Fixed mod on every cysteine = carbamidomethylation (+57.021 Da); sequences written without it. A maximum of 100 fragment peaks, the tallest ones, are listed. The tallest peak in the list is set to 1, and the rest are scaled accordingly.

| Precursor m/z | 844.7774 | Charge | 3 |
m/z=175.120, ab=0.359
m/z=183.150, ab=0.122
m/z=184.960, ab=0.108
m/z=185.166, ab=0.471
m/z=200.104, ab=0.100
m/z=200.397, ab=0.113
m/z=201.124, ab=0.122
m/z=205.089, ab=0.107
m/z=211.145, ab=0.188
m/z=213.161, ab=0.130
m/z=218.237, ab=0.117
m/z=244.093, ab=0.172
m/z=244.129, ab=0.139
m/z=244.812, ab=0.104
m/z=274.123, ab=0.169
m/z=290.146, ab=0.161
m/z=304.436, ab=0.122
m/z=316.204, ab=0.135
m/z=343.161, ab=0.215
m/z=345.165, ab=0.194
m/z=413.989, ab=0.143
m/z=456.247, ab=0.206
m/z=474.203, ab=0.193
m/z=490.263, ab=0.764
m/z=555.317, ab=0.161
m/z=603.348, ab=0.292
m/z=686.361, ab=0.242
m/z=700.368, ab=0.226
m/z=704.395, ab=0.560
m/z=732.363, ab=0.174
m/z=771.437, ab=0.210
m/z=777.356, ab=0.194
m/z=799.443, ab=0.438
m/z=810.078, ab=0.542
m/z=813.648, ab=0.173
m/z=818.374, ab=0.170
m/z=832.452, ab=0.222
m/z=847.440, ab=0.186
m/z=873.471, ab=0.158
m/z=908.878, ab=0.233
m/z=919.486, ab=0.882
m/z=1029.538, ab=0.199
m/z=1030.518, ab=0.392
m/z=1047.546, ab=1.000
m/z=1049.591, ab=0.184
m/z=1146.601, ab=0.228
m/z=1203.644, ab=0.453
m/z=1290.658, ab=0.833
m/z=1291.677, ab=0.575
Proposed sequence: VLDGAVMILCAVSGVQSQTITVDR [0.99]
Chemical formula: C107H186N30O36S2
Precursor mass error: +0.6 ppm
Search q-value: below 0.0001
Taxon: Gibberella zeae
Observed mass: 2531.310 Da
Identified fragments:
| m/z | ion |
|---|---|
| 175.12 | y1 |
| 185.17 | a2 |
| 201.12 | TV internal |
| 213.16 | b2 |
| 244.09 | DGA internal |
| 244.13 | VSG internal |
| 274.12 | LC internal |
| 290.15 | y2 |
| 343.16 | DGAV internal |
| 456.25 | b5 |
| 490.26 | y4 |
| 555.32 | b6 |
| 603.35 | y5 |
| 686.36 | b7 |
| 704.40 | y6 |
| 799.44 | b8 |
| 832.45 | y7 |
| 919.49 | y8 |
| 1029.54 | y9-18 |
| 1030.52 | y9-17 |
| 1047.55 | y9 |
| 1146.60 | y10 |
| 1203.64 | y11 |
| 1290.66 | y12 |

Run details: Sample source (organism): Fusarium graminearum. Experimental condition: extract: stress granule-enriched fraction. The sample was digested using trypsin. Acquisition instrument: Q Exactive.